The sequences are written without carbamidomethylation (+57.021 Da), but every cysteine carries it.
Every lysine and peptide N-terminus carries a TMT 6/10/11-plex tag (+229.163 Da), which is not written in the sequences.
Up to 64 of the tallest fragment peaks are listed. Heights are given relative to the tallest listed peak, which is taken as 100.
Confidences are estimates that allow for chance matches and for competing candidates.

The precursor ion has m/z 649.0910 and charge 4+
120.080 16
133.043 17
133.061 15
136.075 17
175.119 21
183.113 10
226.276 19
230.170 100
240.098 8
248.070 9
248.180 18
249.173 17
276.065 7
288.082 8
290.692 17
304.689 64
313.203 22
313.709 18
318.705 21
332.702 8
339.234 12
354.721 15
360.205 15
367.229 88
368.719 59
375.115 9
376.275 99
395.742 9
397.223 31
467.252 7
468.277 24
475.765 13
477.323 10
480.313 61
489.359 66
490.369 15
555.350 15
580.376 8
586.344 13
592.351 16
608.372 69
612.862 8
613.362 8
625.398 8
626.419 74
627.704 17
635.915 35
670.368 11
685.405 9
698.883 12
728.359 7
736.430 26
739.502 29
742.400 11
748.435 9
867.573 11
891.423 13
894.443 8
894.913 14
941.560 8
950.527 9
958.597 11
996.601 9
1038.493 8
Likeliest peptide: HIQQVDCSGN[+0.9840]DLEQLHIK
P(correct): 98%
Share of listed intensity explained: 64%
Bond coverage: 15 of 17
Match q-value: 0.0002
Protein: Nuclear pore complex protein Nup98-Nup96 (NUP98, P52948)
Protein's organism: Homo sapiens
Order taken from the database: V5-D6, E13-Q14
Peak annotations:
120.080 16 n/a
133.043 17 imm. C(cam)
133.061 15 n/a
136.075 17 n/a
175.119 21 n/a
183.113 10 n/a
226.276 19 n/a
230.170 100 whole tag
240.098 8 n/a
248.070 9 internal-CS
248.180 18 n/a
249.173 17 n/a
276.065 7 internal-DC
288.082 8 internal-GN[+0.9840]D
290.692 17 n/a
304.689 64 b3²⁺
313.203 22 n/a
313.709 18 n/a
318.705 21 n/a
332.702 8 n/a
339.234 12 a1
354.721 15 n/a
360.205 15 b4-NH3²⁺
367.229 88 b1
368.719 59 b4²⁺
375.115 9 internal-SGN[+0.9840]D
376.275 99 y1
395.742 9 n/a
397.223 31 n/a
467.252 7 b6-NH3²⁺
468.277 24 n/a
475.765 13 b6²⁺
477.323 10 n/a
480.313 61 b2
489.359 66 y2
490.369 15 n/a
555.350 15 y7²⁺
580.376 8 a3
586.344 13 n/a
592.351 16 n/a
608.372 69 b3
612.862 8 y8²⁺
613.362 8 y8²⁺ 13C
625.398 8 n/a
626.419 74 y3
627.704 17 n/a
635.915 35 n/a
670.368 11 y9²⁺
685.405 9 n/a
698.883 12 y10²⁺
728.359 7 n/a
736.430 26 b4
739.502 29 y4
742.400 11 y11²⁺
748.435 9 n/a
867.573 11 n/a
891.423 13 n/a
894.443 8 n/a
894.913 14 n/a
941.560 8 n/a
950.527 9 b6
958.597 11 n/a
996.601 9 y6
1038.493 8 n/a

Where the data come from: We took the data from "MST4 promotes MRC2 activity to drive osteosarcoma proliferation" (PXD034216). The sample was prepared from Homo sapiens. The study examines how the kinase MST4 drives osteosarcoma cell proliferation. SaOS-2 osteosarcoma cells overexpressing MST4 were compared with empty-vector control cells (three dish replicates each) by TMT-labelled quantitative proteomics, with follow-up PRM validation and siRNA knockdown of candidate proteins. The proteins underwent trypsin digestion. How were the spectra acquired? On Orbitrap Fusion, using HCD.